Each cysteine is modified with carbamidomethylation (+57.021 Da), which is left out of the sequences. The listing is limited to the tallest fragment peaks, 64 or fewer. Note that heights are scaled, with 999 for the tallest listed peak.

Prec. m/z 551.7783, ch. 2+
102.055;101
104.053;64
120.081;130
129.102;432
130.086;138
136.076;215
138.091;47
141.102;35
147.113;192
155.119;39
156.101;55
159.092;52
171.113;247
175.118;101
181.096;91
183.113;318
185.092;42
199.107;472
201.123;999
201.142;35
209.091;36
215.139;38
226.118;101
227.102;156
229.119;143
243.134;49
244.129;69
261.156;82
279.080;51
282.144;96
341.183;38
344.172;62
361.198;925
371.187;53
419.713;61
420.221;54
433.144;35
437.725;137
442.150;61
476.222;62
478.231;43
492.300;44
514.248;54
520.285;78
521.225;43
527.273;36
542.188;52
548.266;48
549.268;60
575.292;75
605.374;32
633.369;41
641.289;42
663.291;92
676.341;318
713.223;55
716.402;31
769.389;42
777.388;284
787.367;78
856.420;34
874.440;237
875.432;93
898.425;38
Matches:
1. DLPTTVDWR, probability 99%
Modified residues: none
Formula: C49H75N13O16
From protein: Procathepsin L (LOC106560797, A0A1S3KLI1)
Residues: 117-125
Species: Salmo salar
Observed mass: 1101.542 Da
Order not shown by the fragments: D1-L2
Fragment ions: 159.092 (immonium W), 171.113 (internal-PT-CO), 175.118 (y1), 181.096 (internal-PT-H2O), 199.107 (internal-PT), 201.123 (a2), 229.119 (b2), 344.172 (y2-NH3), 361.198 (y2), 437.725 (y7++), 476.222 (y3), 514.248 (internal-PTTVD), 575.292 (y4), 676.341 (y5), 777.388 (y6), 874.440 (y7)

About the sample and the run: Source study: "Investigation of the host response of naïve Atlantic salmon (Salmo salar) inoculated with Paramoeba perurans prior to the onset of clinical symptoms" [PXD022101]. The sample derives from Salmo salar. Sample details: material: blood serum. The digest was prepared with trypsin. The mass spectrometer used was Q Exactive, with HCD as the fragmentation method.